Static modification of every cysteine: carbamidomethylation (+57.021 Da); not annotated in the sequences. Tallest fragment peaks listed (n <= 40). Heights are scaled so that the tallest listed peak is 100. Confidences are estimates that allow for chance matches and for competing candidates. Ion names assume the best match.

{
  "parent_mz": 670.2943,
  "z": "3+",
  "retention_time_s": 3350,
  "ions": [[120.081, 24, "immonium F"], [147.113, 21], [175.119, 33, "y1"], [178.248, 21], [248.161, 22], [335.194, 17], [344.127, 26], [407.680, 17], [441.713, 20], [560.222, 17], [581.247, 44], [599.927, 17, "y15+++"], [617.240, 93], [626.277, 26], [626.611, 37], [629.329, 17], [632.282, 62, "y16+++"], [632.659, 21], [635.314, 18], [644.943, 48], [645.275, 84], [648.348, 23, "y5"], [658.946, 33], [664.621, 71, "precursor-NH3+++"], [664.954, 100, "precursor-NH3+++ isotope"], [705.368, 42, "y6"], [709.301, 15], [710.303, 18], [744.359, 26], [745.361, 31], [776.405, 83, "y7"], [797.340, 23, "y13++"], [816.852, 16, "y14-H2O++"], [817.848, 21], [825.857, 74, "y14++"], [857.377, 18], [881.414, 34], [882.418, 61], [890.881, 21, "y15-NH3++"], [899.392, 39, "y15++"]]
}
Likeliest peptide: NPFGFWSIMDAGPYVNR, carrying a calcium ion in place of two protons (+37.947 Da) at an undetermined site (prob. 40%)

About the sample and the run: Derived from Prevotella intermedia ATCC 25611 = DSM 20706. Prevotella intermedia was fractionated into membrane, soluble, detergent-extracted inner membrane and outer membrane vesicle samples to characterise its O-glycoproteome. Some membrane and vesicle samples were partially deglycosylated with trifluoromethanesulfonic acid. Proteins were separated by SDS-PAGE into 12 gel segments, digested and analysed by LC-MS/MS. Recorded for this sample: strain: ATCC 25611. Proteolysis: trypsin. Acquired on Orbitrap Fusion Lumos.